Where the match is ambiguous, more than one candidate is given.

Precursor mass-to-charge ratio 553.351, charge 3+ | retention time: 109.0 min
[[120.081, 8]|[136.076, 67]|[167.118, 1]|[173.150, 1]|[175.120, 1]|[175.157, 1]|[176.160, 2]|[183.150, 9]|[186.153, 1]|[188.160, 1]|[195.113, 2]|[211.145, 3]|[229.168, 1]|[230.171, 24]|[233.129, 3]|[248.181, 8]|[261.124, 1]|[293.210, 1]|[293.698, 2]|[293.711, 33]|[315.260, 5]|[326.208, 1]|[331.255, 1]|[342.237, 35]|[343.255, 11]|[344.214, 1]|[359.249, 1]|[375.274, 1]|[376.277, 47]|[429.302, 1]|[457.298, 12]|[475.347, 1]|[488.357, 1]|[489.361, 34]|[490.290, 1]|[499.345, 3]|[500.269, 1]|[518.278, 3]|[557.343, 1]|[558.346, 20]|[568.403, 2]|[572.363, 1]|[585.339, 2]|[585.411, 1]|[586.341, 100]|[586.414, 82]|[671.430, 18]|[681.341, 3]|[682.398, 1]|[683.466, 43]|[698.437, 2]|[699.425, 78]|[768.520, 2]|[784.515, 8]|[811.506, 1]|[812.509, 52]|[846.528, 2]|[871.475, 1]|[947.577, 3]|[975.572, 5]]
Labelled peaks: 376.277 = y1 +K[+229.1629] | 489.361 = y2 +L | 586.414 = y3 +P | 293.711 = y3++ | 683.466 = y4 +P | 342.237 = y4++ | 846.528 = y5 +Y | 343.255 = b1 +[+229.1629]-L | 457.298 = b2 +N | 586.341 = b3 +E | 699.425 = b4 +I | 812.509 = b5 +L | 975.572 = b6 +Y | 359.249 = y1-NH3 | 568.403 = y3-H2O | 682.398 = b4-NH3 | 315.260 = a1 | 429.302 = a2 | 558.346 = a3 | 671.430 = a4 | 784.515 = a5 | 947.577 = a6 | 167.118 = int. PP-CO | 183.150 = int. PL-CO | 195.113 = int. PP | 211.145 = int. PL | 233.129 = int. YP-CO | 261.124 = int. YP | 136.076 = imm Y | 230.171 = cleaved tag
What it could be:
1) [+229.1629]-LNEILYPPLK[+229.1629] (confidence 99%)
Formula: C74[13C]8H134N14[15N]2O19 | Calculated mass: 1657.0220 Da | Matched intensity: 93% | Order taken from the database: none

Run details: The specimen is from Mus musculus. The sample: material: spinal cord, Triton X-100 insoluble fraction; extract: 0.5% Triton X-100 insoluble fraction. Cleavage enzyme: trypsin. Spectrometer: Orbitrap Fusion Lumos.